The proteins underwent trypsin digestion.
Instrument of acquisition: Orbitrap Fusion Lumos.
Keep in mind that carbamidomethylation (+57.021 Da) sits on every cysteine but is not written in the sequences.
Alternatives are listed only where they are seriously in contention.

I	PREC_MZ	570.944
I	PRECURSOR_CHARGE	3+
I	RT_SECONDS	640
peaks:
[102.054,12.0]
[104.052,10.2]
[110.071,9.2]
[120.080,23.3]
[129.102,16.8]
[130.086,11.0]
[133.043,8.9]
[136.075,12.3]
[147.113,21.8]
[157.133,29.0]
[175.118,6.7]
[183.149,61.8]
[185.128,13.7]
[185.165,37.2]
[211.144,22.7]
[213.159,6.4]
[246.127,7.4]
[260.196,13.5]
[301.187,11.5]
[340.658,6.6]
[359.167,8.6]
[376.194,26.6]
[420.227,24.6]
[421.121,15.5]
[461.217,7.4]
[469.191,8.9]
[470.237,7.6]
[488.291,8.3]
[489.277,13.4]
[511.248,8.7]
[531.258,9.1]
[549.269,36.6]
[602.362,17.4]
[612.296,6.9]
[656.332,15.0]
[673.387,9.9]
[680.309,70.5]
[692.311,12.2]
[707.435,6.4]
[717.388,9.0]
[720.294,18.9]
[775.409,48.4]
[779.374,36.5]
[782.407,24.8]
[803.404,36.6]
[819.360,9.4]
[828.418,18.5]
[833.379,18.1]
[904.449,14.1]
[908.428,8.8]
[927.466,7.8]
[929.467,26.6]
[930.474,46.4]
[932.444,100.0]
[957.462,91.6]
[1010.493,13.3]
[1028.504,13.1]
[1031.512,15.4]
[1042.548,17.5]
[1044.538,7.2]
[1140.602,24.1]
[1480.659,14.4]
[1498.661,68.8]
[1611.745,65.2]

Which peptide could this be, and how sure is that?
VIDRDGFEVMECIK
Posterior probability: 0.99
Next best: n/a

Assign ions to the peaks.
b8 (932.444); y5 (680.309); y12 (1498.661); y13 (1611.745); a7 (775.409); a2 (185.165); y4 (549.269); b7 (803.404); y6 (779.374); y3 (420.227); imm(F) (120.080); y1 (147.113); y1-H2O (129.102); MEC internal (421.121); b9 (1031.512); b6 (656.332); y12-H2O (1480.659); a8 (904.449); y2 (260.196); imm(E) (102.054); y1-NH3 (130.086); imm(M) (104.052); y4-H2O (531.258); imm(C(cam)) (133.043); y5²⁺ (340.658); b2 (213.159)